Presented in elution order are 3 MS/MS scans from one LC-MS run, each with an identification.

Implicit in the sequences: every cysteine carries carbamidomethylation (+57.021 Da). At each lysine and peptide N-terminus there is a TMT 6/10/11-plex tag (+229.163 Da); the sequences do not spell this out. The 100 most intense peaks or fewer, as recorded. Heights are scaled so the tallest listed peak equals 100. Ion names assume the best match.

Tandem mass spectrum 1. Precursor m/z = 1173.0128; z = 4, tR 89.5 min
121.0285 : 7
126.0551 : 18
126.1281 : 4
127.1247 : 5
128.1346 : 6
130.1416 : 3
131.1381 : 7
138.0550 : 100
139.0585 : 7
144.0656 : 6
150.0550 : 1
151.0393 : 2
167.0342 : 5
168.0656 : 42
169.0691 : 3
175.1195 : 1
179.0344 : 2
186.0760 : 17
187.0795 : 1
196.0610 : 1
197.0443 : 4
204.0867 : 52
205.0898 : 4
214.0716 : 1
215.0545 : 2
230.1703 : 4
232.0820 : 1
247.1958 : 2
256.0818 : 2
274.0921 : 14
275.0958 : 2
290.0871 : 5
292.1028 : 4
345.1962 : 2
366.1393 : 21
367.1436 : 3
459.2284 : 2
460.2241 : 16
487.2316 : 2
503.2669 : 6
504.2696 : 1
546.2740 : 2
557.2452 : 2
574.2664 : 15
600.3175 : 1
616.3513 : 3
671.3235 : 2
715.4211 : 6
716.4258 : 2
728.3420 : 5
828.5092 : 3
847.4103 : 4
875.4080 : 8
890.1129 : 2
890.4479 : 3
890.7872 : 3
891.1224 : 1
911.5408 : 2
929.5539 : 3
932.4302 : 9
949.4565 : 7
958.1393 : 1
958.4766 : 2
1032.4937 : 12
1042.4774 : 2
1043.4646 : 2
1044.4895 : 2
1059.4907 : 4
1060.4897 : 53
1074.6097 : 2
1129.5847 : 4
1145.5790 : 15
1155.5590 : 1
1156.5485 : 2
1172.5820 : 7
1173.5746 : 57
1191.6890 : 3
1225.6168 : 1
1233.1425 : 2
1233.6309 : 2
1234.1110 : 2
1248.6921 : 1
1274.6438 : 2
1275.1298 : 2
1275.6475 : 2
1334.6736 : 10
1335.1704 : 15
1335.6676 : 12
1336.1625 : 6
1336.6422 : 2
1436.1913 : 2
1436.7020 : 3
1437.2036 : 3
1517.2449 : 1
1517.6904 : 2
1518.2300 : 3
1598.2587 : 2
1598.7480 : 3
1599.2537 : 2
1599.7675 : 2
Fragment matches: 175.1195 [y1], 503.2669 [b3], 616.3513 [b4], 715.4211 [b5], 828.5092 [b6], 929.5539 [b7], 1191.6890 [b9], 1248.6921 [b10], 911.5408 [b7-H2O], 1074.6097 [b8-H2O], 138.0550 [oxonium HexNAc fragment], 144.0656 [oxonium HexNAc fragment], 168.0656 [oxonium HexNAc-2H2O], 186.0760 [oxonium HexNAc-H2O], 204.0867 [oxonium HexNAc], 366.1393 [oxonium HexHexNAc], 890.1129 [Y1 3+], 1233.1425 [Y0 2+], 1334.6736 [Y1 2+], 1436.1913 [Y2 2+], 1517.2449 [Y3 2+], 1598.2587 [Y4 2+], 230.1703 [tag ion], 126.1281 [reporter], 127.1247 [reporter], 128.1346 [reporter], 130.1416 [reporter], 131.1381 [reporter], 139.0585 [oxonium HexNAc fragment isotope], 169.0691 [oxonium HexNAc-2H2O isotope], 187.0795 [oxonium HexNAc-H2O isotope], 205.0898 [oxonium HexNAc isotope], 367.1436 [oxonium HexHexNAc isotope], 504.2696 [b3 isotope], 716.4258 [b5 isotope], 890.4479 [Y1 3+ isotope], 890.7872 [Y1 3+ 2nd isotope], 891.1224 [Y1 3+ 3rd isotope], 1335.1704 [Y1 2+ isotope], 1335.6676 [Y1 2+ 2nd isotope], 1336.1625 [Y1 2+ 3rd isotope], 1436.7020 [Y2 2+ isotope], 1437.2036 [Y2 2+ 2nd isotope], 1598.7480 [Y4 2+ isotope], 1599.2537 [Y4 2+ 2nd isotope], 1599.7675 [Y4 2+ 3rd isotope]
What it could be:
* SADLVLTYVGPQHVGNYSCR plus an N-glycan near 2223 Da; its composition is open, taking the precursor as the M+1 isotope peak (90%)
Precursor neutral mass: 4688.022 Da

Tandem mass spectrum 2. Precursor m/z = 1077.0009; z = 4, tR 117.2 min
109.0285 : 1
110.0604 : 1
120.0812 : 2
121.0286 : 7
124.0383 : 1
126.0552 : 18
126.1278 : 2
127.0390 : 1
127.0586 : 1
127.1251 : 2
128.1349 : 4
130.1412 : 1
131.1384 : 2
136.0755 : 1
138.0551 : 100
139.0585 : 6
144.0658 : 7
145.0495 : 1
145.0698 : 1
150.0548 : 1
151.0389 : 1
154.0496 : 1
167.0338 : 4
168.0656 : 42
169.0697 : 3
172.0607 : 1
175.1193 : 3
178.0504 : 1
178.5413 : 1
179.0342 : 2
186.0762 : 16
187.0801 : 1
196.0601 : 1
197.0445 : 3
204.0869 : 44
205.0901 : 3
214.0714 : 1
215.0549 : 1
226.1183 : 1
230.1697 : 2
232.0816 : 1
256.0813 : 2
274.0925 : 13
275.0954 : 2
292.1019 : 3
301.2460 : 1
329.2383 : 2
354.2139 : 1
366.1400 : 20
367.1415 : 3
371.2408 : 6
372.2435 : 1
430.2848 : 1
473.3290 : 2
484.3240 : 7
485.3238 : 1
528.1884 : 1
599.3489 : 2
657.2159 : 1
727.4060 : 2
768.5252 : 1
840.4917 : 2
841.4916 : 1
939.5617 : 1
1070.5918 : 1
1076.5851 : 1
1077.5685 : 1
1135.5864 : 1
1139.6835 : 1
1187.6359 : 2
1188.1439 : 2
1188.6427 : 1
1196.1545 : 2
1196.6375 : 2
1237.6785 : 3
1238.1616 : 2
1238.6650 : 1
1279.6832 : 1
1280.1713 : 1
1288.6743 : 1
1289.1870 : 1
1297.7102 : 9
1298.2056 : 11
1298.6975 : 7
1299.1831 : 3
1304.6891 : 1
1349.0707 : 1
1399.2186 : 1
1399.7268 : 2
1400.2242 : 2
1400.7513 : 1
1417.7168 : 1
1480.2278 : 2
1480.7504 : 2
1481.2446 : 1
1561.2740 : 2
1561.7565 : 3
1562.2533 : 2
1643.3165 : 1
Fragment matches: 175.1193 [y1], 371.2408 [y3], 484.3240 [y4], 599.3489 [y5], 727.4060 [y6], 840.4917 [y7], 329.2383 [b1], 354.2139 [y3-NH3], 138.0551 [oxonium HexNAc fragment], 144.0658 [oxonium HexNAc fragment], 168.0656 [oxonium HexNAc-2H2O], 186.0762 [oxonium HexNAc-H2O], 204.0869 [oxonium HexNAc], 274.0925 [oxonium NeuAc-H2O], 292.1019 [oxonium NeuAc], 366.1400 [oxonium HexHexNAc], 1196.1545 [Y0 2+], 1297.7102 [Y1 2+], 1399.2186 [Y2 2+], 1561.2740 [Y4 2+], 120.0812 [imm F], 230.1697 [tag ion], 126.1278 [reporter], 127.1251 [reporter], 128.1349 [reporter], 130.1412 [reporter], 131.1384 [reporter], 139.0585 [oxonium HexNAc fragment isotope], 145.0698 [oxonium HexNAc fragment isotope], 169.0697 [oxonium HexNAc-2H2O isotope], 187.0801 [oxonium HexNAc-H2O isotope], 205.0901 [oxonium HexNAc isotope], 275.0954 [oxonium NeuAc-H2O isotope], 367.1415 [oxonium HexHexNAc isotope], 372.2435 [y3 isotope], 485.3238 [y4 isotope], 841.4916 [y7 isotope], 1298.2056 [Y1 2+ isotope], 1298.6975 [Y1 2+ 2nd isotope], 1399.7268 [Y2 2+ isotope], 1400.2242 [Y2 2+ 2nd isotope]
What it could be:
* VTN[Glycan:HexNAc4Hex5NeuAc1]ETLSLSFMVLQDIPVR (90%)
Precursor mass error: -2.5 ppm
Organism: Felis catus
Precursor neutral mass: 4303.974 Da
Order not fixed by the main ion series: T2-V12, P17-V18

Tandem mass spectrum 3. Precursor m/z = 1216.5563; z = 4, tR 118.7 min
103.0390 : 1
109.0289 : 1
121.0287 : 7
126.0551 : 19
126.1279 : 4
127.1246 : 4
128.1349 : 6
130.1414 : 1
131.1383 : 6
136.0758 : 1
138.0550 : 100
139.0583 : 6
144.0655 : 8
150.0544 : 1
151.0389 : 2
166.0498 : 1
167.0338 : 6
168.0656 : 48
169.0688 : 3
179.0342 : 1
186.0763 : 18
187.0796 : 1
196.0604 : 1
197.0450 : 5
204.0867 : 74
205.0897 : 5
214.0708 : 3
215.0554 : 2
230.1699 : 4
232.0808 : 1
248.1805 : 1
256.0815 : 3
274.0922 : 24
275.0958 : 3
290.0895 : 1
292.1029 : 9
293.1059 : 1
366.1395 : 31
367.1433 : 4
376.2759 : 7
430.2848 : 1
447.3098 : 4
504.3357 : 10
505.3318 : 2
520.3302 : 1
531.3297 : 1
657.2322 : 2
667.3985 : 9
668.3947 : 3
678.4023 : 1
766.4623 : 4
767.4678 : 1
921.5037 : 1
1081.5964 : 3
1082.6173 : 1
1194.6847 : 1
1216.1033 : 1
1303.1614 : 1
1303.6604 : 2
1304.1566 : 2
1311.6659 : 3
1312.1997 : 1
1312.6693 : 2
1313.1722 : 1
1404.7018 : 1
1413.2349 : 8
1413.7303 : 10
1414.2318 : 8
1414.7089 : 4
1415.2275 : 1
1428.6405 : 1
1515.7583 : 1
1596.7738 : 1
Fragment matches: 376.2759 [y1], 447.3098 [y2], 504.3357 [y3], 667.3985 [y4], 766.4623 [y5], 1081.5964 [y8], 138.0550 [oxonium HexNAc fragment], 144.0655 [oxonium HexNAc fragment], 168.0656 [oxonium HexNAc-2H2O], 186.0763 [oxonium HexNAc-H2O], 204.0867 [oxonium HexNAc], 366.1395 [oxonium HexHexNAc], 1311.6659 [Y0 2+], 1413.2349 [Y1 2+], 230.1699 [tag ion], 126.1279 [reporter], 127.1246 [reporter], 128.1349 [reporter], 130.1414 [reporter], 131.1383 [reporter], 139.0583 [oxonium HexNAc fragment isotope], 169.0688 [oxonium HexNAc-2H2O isotope], 187.0796 [oxonium HexNAc-H2O isotope], 205.0897 [oxonium HexNAc isotope], 367.1433 [oxonium HexHexNAc isotope], 767.4678 [y5 isotope], 1413.7303 [Y1 2+ isotope], 1414.2318 [Y1 2+ 2nd isotope]
What it could be:
* SITFNETYQDISEVVYGAK, glycosylated (about 2239 Da of glycan, composition uncertain), taking the precursor as the M+2 isotope peak (90%)
Precursor neutral mass: 4862.196 Da

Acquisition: Taxonomy: Felis catus. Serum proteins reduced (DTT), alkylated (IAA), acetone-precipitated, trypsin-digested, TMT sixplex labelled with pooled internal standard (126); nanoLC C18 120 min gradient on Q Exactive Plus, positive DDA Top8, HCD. The digesting enzyme was trypsin.